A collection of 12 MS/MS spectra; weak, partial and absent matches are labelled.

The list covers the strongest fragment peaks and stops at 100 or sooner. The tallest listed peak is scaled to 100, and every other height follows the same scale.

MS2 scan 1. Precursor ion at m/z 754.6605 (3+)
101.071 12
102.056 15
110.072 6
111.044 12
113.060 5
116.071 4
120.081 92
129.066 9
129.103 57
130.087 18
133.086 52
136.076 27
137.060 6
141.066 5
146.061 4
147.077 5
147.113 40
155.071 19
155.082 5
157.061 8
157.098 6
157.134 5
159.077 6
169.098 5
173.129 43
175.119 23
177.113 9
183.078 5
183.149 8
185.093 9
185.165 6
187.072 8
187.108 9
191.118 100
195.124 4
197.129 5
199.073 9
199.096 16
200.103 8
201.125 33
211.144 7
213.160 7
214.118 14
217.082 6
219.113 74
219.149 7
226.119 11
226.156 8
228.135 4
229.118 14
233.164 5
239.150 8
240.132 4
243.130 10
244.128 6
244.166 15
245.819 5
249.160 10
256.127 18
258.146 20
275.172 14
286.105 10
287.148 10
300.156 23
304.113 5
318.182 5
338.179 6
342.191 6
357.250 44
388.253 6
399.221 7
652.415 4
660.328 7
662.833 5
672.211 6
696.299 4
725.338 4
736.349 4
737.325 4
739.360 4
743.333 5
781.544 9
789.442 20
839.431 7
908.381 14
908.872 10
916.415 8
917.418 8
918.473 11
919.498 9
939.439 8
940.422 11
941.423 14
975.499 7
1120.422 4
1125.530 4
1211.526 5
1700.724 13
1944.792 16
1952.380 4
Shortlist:
1) AFVEDSEDEDGAGEGGSSLLQK with a sodium ion in place of a proton (+21.982 Da); the site is not settled - about even
Measured neutral mass: 2260.960 Da
Fragment matches:
a2 191.118
immonium F 120.081
b2 219.113
y1-18 129.103
y1 147.113
y2-17 258.146
y8 789.442
y1-17 130.087
y19 1944.792
immonium E 102.056
y18^2+ 908.381
y2 275.172
y17 1700.724
immonium Q 101.071
y3 388.253
b3 318.182

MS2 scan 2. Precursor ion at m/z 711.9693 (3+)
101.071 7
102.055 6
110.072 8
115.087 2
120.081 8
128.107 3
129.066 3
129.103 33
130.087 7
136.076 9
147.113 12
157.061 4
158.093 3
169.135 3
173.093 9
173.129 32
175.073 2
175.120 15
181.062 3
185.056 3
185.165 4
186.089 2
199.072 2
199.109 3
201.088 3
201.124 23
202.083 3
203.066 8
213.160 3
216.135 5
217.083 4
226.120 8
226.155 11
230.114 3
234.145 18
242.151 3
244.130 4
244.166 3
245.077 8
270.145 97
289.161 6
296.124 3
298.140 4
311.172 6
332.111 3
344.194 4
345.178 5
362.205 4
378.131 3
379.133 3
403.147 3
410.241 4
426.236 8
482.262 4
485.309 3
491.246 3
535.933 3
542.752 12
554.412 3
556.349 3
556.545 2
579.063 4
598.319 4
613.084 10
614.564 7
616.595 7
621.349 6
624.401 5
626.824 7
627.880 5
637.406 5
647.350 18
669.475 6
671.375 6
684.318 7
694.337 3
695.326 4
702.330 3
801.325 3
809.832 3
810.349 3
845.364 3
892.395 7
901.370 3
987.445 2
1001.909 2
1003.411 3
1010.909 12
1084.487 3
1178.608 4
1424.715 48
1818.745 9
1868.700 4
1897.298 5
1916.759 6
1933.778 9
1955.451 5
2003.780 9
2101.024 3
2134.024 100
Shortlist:
1) ISDEANSNFNQGTENEQSK, carrying a sodium ion in place of a proton (+21.982 Da) at an undetermined site - highly likely
Measured neutral mass: 2132.886 Da
Fragment matches:
y1-18 129.103
a2 173.129
b2 201.124
y2 234.145
y18^2+ 1010.909
y1 147.113
y18-17 2003.780
y17 1933.778
y3-17^2+ 173.093
y16 1818.745
immonium F 120.081
immonium Q 101.071
y1-17 130.087
immonium E 102.055
y17-17 1916.759
y3-17 345.178
y2-18 216.135
b3-18 298.140
y3-18 344.194
y3 362.205
y14-17^2+ 801.325
y16-17^2+ 901.370
y15^2+ 845.364
SDEA internal 403.147
SDE internal 332.111
y14^2+ 809.832
y4 491.246
y18-18^2+ 1001.909

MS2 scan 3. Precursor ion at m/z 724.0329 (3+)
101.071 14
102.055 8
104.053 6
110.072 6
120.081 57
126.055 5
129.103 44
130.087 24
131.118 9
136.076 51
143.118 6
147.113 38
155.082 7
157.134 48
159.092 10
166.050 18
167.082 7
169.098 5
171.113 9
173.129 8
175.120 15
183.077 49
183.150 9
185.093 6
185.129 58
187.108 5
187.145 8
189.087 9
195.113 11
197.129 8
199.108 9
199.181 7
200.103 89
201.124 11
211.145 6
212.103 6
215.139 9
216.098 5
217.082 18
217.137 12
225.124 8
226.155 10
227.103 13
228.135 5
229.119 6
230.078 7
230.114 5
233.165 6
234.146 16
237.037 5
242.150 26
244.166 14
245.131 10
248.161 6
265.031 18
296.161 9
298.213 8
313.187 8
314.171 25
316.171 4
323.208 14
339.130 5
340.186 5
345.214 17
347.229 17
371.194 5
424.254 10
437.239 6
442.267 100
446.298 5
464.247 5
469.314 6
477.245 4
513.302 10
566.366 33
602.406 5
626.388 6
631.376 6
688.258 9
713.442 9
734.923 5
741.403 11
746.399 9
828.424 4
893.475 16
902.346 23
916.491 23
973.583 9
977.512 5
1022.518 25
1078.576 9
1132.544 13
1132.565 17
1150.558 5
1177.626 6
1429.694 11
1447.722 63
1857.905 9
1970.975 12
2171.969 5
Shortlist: not identified
Measured neutral mass: 2169.077 Da

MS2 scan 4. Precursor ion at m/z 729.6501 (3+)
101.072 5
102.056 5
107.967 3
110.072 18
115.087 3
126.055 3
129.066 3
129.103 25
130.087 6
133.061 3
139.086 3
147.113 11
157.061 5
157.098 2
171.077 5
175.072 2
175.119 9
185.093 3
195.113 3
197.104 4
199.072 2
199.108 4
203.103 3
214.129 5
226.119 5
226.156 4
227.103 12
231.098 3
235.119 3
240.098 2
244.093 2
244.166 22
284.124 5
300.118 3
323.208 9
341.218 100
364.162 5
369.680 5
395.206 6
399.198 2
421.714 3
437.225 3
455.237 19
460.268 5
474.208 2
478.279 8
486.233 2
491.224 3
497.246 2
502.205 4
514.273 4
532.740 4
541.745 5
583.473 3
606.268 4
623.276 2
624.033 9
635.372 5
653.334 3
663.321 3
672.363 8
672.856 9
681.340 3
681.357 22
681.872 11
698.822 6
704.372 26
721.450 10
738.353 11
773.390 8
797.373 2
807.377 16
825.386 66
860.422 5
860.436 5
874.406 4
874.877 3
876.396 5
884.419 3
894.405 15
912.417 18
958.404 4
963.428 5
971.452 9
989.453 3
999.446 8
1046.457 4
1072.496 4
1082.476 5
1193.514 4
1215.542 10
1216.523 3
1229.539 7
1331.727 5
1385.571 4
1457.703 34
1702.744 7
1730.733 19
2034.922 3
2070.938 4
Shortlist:
1) GRGPSPEGSSSTESS(ph)PEHPPK - highly likely
PTMs: phosphorylation on S15 | Measured neutral mass: 2185.928 Da
Fragment matches:
y3 341.218
b9 825.386
y6 704.372
y1-18 129.103
y2 244.166
b5 455.237
b10 912.417
immonium H 110.072
b9-18 807.377
b10-18 894.405
PE internal 227.103
y1 147.113
b8 738.353
a11 971.452
y3-18 323.208
y7-98 773.390
y4 478.279
b11 999.446
b13 1229.539
y1-17 130.087
immonium E 102.056
y4-18 460.268
PEH internal 364.162
SS-18 internal 157.061
PEG internal 284.124
b2 214.129
y8-98 860.422
b8^2+ 369.680
b12-18^2+ 541.745
y2-18 226.156
PE-28 internal 199.108
b13-18^2+ 606.268
y8 958.404
b2-17 197.104
TE internal 231.098
b7-18 663.321
HP internal 235.119
a10 884.419
PP internal 195.113
TE-28 internal 203.103
b5-18 437.225
PS internal 185.093
b18-98^2+ 874.877
b11-18^2+ 491.224
SS internal 175.072
PS-28 internal 157.098

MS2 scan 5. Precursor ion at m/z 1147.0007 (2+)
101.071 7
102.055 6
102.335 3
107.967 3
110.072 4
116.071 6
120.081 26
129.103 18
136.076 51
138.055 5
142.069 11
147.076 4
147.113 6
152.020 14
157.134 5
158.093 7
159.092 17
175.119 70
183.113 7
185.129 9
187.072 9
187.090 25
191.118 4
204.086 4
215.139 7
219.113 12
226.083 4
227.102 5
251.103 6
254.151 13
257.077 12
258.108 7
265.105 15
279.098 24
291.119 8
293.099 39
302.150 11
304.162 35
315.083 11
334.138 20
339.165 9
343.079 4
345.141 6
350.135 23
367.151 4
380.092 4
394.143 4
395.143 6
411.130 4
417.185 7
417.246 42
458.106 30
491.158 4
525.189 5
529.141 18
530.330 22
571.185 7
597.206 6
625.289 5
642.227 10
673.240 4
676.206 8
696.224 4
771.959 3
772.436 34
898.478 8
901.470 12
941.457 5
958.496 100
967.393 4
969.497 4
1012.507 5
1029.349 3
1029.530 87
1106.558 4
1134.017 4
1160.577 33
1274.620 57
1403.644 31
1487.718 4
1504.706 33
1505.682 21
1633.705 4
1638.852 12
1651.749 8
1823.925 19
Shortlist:
1) LC[+58.0055]YDAFTENM[+15.9949]AGENQLLER selected as M+2 - more likely than not
2) LC[+58.0055]YDAFTEN[+0.9840]M[+15.9949]AGENQLLER selected as M+1 - less likely
Either deamidation, or the instrument picked a heavier isotope.
Measured neutral mass: 2291.987 Da (M+2 peak)
Fragment matches (first sequence):
y8 958.496
y9 1029.530
y1 175.119
immonium Y 136.076
y3 417.246
y2 304.162
y6 772.436
immonium F 120.081
YDA internal 350.135
y4 530.330
DAF internal 334.138
y7 901.470
y1-17 158.093
AGE internal 258.108
immonium Q 101.071
immonium E 102.055
TEN internal 345.141
y9-17 1012.507

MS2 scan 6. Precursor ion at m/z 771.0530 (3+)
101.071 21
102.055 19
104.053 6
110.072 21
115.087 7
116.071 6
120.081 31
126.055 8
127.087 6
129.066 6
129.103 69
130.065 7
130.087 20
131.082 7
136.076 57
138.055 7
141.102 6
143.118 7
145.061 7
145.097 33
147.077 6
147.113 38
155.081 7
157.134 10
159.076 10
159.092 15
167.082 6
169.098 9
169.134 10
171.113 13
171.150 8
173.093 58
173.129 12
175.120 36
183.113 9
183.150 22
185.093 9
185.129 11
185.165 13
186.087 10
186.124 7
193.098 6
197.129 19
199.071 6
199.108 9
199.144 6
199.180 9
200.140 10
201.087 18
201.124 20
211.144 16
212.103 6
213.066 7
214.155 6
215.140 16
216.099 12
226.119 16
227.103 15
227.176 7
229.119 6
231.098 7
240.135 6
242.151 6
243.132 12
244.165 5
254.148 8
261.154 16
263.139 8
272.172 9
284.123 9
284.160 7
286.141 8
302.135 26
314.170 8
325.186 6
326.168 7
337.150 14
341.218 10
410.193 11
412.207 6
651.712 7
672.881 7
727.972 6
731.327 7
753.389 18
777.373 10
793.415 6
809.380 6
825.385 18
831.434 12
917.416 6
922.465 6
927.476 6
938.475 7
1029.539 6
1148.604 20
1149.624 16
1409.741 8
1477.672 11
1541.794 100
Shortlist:
1) TAELSGSSSTLEPIISSSAHHVT - highly likely
PTMs: none | Measured neutral mass: 2310.137 Da
Fragment matches:
b2 173.093
a2 145.097
b3 302.135
immonium H 110.072
y11 1148.604
y2-18 201.124
y1-18 102.055
y8 825.385
b3-18 284.123
b2-18 155.081
y6^2+ 326.168
y9 938.475

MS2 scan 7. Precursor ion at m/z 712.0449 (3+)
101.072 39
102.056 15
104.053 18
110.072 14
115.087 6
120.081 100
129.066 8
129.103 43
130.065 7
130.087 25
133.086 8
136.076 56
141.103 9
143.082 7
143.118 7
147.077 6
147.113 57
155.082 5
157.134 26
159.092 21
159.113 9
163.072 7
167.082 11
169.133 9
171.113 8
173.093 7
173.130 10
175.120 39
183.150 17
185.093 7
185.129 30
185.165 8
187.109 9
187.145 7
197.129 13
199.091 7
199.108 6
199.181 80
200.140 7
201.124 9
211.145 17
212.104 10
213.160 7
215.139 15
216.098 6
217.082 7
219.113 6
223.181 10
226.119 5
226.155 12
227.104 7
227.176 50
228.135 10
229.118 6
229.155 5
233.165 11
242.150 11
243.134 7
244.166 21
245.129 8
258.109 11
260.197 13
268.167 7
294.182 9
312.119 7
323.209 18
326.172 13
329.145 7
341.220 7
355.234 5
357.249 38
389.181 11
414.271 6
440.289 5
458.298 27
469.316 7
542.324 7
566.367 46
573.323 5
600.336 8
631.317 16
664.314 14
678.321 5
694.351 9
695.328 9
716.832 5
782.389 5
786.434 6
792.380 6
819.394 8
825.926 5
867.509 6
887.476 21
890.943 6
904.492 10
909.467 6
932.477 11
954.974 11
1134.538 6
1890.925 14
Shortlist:
1) ILQEAQNLMALTNVDTPLK, carrying a sodium ion in place of a proton (+21.982 Da) at an undetermined site - highly likely
Measured neutral mass: 2133.113 Da
Fragment matches:
a2 199.181
y1 147.113
b2 227.176
y1-18 129.103
immonium Q 101.072
y3 357.249
y4 458.298
y1-17 130.087
y8 887.476
immonium M 104.053
y17-17 1890.925
y2 260.197
b8 932.477
b7 819.394
NVD internal 329.145
y7 786.434
y5 573.323
b3 355.234
y4-18 440.289

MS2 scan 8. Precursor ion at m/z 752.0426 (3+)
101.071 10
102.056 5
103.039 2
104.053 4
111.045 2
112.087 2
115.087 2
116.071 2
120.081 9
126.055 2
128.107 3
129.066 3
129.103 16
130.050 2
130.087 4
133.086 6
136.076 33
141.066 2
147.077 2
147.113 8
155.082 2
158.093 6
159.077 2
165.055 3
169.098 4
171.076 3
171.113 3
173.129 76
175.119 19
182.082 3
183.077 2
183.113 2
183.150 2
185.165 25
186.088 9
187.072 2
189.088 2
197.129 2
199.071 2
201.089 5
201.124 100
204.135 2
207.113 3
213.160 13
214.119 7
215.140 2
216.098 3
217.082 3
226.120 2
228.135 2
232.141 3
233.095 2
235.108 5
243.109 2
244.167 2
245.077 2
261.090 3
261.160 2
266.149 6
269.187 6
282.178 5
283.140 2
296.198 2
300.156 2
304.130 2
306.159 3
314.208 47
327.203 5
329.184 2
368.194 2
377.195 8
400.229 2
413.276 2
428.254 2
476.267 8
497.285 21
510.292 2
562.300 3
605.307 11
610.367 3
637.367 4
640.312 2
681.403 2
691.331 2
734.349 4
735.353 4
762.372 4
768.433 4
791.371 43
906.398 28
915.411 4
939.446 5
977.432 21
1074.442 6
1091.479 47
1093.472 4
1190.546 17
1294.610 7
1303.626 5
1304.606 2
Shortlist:
1) MEPPAPLSTSSTSQASALPPAGR selected as M+1 - more likely than not
Measured neutral mass: 2253.106 Da (M+1 peak)
Fragment matches:
y5 497.285
y1 175.119
immonium Q 101.071
y1-17 158.093
immonium E 102.056
immonium M 104.053
y8 768.433
y6 610.367
y2 232.141
b2 261.090
a2 233.095
y4 400.229
immonium R-17 112.087
y7 681.403

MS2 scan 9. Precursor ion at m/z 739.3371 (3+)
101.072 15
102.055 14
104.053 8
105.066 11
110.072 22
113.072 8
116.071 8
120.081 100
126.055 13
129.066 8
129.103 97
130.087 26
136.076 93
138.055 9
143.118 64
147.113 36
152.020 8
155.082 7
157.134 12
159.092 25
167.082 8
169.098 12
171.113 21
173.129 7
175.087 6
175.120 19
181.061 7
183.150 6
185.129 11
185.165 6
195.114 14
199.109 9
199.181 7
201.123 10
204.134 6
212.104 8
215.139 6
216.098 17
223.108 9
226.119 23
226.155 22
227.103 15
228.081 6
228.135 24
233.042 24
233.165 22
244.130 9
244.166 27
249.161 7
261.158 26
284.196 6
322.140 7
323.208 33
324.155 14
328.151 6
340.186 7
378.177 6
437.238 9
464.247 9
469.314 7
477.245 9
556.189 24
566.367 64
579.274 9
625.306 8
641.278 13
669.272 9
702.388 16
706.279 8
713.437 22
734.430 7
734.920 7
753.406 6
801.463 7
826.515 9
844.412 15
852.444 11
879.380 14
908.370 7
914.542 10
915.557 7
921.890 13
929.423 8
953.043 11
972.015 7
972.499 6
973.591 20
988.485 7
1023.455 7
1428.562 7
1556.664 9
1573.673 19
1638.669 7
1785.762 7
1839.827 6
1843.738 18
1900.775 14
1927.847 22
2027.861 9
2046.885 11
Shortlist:
1) GIGMGNIGPAGMGMEGIGFGINK, carrying a calcium ion in place of two protons (+37.947 Da) at an undetermined site - about even
Measured neutral mass: 2214.989 Da
Fragment matches:
immonium F 120.081
y1-18 129.103
a2 143.118
y1 147.113
y2 261.158
y1-17 130.087
b3 228.135
GPA internal 226.119
b2 171.113
y16 1573.673
y2-17 244.130
y16-17 1556.664
immonium M 104.053
y19^2+ 929.423
b7-18 625.306
b18 1638.669
y21^2+ 1023.455
b19 1785.762
y19-18 1839.827

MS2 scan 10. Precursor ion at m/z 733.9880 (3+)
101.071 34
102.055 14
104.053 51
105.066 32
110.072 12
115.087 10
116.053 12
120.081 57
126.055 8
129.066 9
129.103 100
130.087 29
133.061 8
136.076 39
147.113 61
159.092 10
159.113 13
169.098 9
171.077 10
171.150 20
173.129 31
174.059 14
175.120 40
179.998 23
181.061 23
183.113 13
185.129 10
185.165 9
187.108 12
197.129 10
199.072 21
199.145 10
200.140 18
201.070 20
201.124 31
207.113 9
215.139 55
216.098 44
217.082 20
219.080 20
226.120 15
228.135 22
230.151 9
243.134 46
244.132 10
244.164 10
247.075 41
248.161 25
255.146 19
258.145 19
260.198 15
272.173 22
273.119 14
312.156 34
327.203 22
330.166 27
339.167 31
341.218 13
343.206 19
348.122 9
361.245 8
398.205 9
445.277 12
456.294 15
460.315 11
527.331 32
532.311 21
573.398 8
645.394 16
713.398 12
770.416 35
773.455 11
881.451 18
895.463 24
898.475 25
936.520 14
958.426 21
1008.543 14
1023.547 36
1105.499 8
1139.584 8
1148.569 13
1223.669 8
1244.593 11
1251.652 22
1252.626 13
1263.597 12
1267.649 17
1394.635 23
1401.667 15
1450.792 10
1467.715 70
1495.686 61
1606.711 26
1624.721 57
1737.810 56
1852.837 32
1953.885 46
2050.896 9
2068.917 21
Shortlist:
1) MDTDLETMDLDQGGEALAPR with a sodium ion in place of a proton (+21.982 Da); the site is not settled - highly likely
Measured neutral mass: 2198.942 Da
Fragment matches:
y14 1495.686
y15 1624.721
y16 1737.810
immonium M 104.053
y18 1953.885
b2 247.075
y1 175.120
y8 770.416
immonium Q 101.071
TDL-18 internal 312.156
y17 1852.837
y5 527.331
TDL internal 330.166
y15-18 1606.711
y9 898.475
y13 1394.635
y2 272.173
y19 2068.917
a2 219.080
y2-17 255.146
y3 343.206
y9-17 881.451
y4 456.294
immonium E 102.055
y11 1148.569
y7 713.398
y12 1263.597
b3 348.122
y19-18 2050.896

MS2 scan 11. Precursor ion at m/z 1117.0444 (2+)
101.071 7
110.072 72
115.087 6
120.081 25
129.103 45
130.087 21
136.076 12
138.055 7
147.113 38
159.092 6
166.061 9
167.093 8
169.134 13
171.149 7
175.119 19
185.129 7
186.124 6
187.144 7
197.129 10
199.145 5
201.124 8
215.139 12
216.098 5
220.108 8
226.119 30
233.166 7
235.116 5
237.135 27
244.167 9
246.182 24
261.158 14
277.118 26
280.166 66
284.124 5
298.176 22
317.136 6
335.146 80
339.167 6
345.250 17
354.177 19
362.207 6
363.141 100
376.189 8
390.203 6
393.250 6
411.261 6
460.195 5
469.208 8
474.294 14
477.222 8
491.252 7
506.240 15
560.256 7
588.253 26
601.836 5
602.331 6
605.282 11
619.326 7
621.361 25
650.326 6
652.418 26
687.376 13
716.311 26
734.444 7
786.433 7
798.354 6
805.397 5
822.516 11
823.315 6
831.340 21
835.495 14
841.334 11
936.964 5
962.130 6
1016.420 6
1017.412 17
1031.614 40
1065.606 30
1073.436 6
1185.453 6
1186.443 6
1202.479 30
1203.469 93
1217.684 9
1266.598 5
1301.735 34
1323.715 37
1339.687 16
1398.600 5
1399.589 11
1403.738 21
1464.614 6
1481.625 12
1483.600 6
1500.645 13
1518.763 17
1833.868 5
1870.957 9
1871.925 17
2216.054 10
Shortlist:
1) AN(-nh3)GHPQQNGEGEPVTLFEVVK - more likely than not
Measured neutral mass: 2232.074 Da
Fragment matches:
b4 363.141
a4 335.146
immonium H 110.072
PVT-18 internal 280.166
y1-18 129.103
y9 1031.614
y1 147.113
b12 1202.479
b6 588.253
b7 716.311
y5 621.361
immonium F 120.081
y2 246.182
PVT internal 298.176
y13 1403.738
y1-17 130.087
PQQ internal 354.177
y3 345.250
y4 474.294
y7 835.495
PVTLFE internal 687.376
y11 1217.684
y17 1870.957
FEV internal 376.189
y6 734.444
immonium Q 101.071
a6 560.256
TLFE internal 491.252
b12-17 1185.453
PVTL internal 411.261
b16-17^2+ 798.354
LFE internal 390.203
b10 1016.420
TLF internal 362.207
b11 1073.436
GEP internal 284.124
b5 460.195
b14 1398.600

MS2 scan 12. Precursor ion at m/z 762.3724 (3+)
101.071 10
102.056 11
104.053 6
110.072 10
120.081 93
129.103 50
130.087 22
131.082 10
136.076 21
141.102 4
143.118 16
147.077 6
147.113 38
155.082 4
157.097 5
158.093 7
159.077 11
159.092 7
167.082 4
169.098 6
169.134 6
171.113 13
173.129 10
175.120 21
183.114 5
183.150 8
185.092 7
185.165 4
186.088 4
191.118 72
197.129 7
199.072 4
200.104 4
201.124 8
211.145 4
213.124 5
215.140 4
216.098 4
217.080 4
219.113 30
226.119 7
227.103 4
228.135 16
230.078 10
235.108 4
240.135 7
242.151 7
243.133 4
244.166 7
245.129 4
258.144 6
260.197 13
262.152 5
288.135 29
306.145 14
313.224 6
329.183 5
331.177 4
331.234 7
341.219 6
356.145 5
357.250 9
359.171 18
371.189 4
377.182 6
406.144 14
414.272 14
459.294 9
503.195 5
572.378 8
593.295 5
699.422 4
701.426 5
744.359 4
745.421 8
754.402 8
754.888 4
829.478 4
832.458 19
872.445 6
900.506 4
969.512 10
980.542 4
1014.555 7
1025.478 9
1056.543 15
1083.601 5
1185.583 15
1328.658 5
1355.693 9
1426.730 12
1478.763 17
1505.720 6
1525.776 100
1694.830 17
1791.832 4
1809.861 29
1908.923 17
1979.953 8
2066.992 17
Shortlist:
1) AFSAVDTDGNGTINAQELGAALK with a sodium ion in place of a proton (+21.982 Da) (unlocalised) - highly likely
Measured neutral mass: 2284.095 Da
Fragment matches:
immonium F 120.081
a2 191.118
y1-18 129.103
y1 147.113
b2 219.113
b3-18 288.135
y18 1809.861
y1-17 130.087
b4-18 359.171
y21 2066.992
y19 1908.923
y17 1694.830
AV-28 internal 143.118
IN internal 228.135
b3 306.145
y2 260.197
AV internal 171.113
immonium E 102.056
SA internal 159.077
SA-28 internal 131.082
immonium Q 101.071
y21-17^2+ 1025.478
y5 459.294
y6 572.378
y20 1979.953
TI-18 internal 197.129
LGA internal 242.151
y3 331.234
y10 1014.555
SAV-18 internal 240.135
NA-28 internal 158.093
y3-18 313.224
SAV internal 258.144
b4 377.182
y7 701.426
TIN internal 329.183
TI internal 215.140
AQ internal 200.104
y18-18 1791.832
NA internal 186.088
y8 829.478
y9 900.506
DT-18 internal 199.072
EL internal 243.133
DT internal 217.080
FS internal 235.108

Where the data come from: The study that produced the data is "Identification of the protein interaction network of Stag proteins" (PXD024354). The analysed material came from Homo sapiens. The peptides result from digestion with trypsin. What were the spectra measured on? Q Exactive. Fragments with a clear isotope pattern were recalculated as singly charged ions.